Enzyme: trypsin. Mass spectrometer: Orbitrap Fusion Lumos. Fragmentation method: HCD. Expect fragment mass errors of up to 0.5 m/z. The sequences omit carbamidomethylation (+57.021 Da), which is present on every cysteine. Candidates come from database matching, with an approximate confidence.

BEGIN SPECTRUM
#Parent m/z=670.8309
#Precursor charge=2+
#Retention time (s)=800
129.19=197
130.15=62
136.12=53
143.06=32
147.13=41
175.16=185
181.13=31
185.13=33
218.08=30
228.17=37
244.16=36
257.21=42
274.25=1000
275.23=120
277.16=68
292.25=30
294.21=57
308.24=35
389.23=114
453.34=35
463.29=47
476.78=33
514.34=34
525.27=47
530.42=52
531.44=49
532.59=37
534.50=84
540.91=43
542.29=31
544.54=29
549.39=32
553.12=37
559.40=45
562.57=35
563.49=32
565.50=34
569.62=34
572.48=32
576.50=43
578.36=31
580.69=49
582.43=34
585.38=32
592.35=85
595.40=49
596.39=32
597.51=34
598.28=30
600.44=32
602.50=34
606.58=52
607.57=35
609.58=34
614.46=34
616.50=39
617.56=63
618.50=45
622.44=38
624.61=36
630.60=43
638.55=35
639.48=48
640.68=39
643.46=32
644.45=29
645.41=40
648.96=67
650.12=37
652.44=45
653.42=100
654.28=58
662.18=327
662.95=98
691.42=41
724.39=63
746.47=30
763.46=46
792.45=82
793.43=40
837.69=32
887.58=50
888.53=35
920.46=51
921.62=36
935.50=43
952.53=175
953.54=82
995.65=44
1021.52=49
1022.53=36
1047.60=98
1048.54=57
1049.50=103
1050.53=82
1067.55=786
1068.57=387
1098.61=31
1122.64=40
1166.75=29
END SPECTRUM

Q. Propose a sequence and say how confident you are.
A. HRTAEEIDDVR
Conf.: secure, 99%

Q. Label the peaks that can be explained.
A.
- 175.16: y1
- 257.21: y2-NH3
- 274.25: y2
- 277.16: b2-NH3
- 294.21: b2
- 389.23: y3
- 534.50: b9++
- 578.36: b5-NH3
- 595.40: b5
- 662.18: p-H2O++
- 724.39: b6
- 746.47: y6
- 935.50: b8-NH3
- 952.53: b8
- 953.54: b8 13C
- 1047.60: y9
- 1048.54: y9 13C
- 1049.50: b9-H2O
- 1067.55: b9
- 1068.57: b9 13C